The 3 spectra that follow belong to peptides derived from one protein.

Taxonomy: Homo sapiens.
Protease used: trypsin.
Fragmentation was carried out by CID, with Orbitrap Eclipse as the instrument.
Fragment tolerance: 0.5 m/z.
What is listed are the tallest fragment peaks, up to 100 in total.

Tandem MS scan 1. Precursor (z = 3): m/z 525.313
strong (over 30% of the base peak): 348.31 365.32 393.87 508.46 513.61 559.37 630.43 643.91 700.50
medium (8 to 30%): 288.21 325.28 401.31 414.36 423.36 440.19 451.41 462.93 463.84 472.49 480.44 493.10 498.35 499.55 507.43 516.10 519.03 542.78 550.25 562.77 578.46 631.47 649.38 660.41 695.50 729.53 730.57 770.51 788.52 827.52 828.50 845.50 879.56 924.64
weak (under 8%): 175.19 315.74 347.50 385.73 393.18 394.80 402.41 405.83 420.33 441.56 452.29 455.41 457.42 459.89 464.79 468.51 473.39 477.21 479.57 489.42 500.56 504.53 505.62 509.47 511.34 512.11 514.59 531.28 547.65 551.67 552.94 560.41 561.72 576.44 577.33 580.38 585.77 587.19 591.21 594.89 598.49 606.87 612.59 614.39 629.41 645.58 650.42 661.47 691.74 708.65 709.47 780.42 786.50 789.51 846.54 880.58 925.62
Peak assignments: 175.19 = y1 | 288.21 = y2 | 365.32 = b4(2+) | 393.87 = b5(2+) | 401.31 = y3 | 423.36 = y8(2+) | 472.49 = y4 | 473.39 = y4+i | 499.55 = b7-H2O(2+) | 508.46 = b7(2+) | 531.28 = b2 | 559.37 = y5 | 560.41 = y5+i | 630.43 = b3 | 631.47 = b3+i | 643.91 = b10(2+) | 660.41 = y6 | 661.47 = y6+i | 700.50 = b11(2+) | 729.53 = b4 | 730.57 = b4+i | 770.51 = y7-H2O | 786.50 = b5 | 788.52 = y7 | 789.51 = y7+i | 827.52 = y8-H2O | 828.50 = y8-H2O+i | 845.50 = y8 | 846.54 = y8+i
Likeliest peptide: [TMTpro]-PEVVGQTSALLR, 99%

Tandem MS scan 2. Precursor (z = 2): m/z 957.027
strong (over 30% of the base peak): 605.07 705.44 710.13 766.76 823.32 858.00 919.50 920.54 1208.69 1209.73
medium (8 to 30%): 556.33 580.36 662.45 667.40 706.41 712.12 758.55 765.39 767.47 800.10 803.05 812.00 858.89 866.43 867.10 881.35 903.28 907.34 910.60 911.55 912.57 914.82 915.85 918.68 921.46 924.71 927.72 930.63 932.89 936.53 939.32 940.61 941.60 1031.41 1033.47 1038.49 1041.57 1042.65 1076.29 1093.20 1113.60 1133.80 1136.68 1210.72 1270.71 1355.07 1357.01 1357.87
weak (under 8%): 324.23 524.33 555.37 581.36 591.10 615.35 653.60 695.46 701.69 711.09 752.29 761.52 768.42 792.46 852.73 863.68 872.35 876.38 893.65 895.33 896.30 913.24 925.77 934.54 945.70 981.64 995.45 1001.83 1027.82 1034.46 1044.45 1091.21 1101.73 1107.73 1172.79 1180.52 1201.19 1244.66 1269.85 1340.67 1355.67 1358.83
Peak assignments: 556.33 = b2 | 605.07 = b10(2+) | 705.44 = y6 | 706.41 = y6+i | 710.13 = b12(2+) | 766.76 = b13(2+) | 767.47 = b5 | 768.42 = b5+i | 823.32 = b14(2+) | 934.54 = b7-NH3 | 1038.49 = b8 | 1208.69 = b10 | 1209.73 = b10+i | 1357.87 = y14 | 1358.83 = y14+i
Likeliest peptide: [TMTpro]-HNPGGPSSAVPLLLSY, 99%

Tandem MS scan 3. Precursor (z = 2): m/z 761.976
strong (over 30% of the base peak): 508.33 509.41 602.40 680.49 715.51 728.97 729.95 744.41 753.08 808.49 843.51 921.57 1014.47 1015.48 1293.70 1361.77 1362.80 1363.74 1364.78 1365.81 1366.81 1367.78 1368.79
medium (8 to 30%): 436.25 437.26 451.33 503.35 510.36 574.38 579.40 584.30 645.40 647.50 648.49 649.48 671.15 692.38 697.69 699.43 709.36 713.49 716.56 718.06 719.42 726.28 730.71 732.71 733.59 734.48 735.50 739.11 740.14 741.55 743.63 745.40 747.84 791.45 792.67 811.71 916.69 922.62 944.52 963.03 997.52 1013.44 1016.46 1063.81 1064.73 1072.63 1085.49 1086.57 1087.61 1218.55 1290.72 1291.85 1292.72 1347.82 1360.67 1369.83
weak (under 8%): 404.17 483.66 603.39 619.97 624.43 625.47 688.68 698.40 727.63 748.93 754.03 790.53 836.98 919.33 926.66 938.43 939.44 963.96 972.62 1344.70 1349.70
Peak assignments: 451.33 = y1 | 503.35 = b2 | 508.33 = y2 | 574.38 = a3 | 579.40 = y3 | 584.30 = b3-H2O | 602.40 = b3 | 603.39 = b3+i | 680.49 = y4 | 698.40 = b4-NH3 | 715.51 = b4 | 716.56 = b4+i | 753.08 = precursor-H2O(2+) | 790.53 = y5-H2O | 791.45 = y5-NH3 | 808.49 = y5 | 843.51 = b5 | 921.57 = y6 | 922.62 = y6+i | 926.66 = b6-H2O | 944.52 = b6 | 997.52 = b7-H2O | 1015.48 = b7 | 1016.46 = b7+i | 1072.63 = b8
Likeliest peptide: [TMTpro]-PTVLQTAGK[TMTpro], 99%

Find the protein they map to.
Retinol-binding protein 3 (RBP3, P10745).

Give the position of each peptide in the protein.
HNPGGPSSAVPLLLSY (480-495), PEVVGQTSALLR (654-665), PTVLQTAGK (938-946).

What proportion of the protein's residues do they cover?
Of the 1247 residues in the protein, the peptides cover 37, or 3%.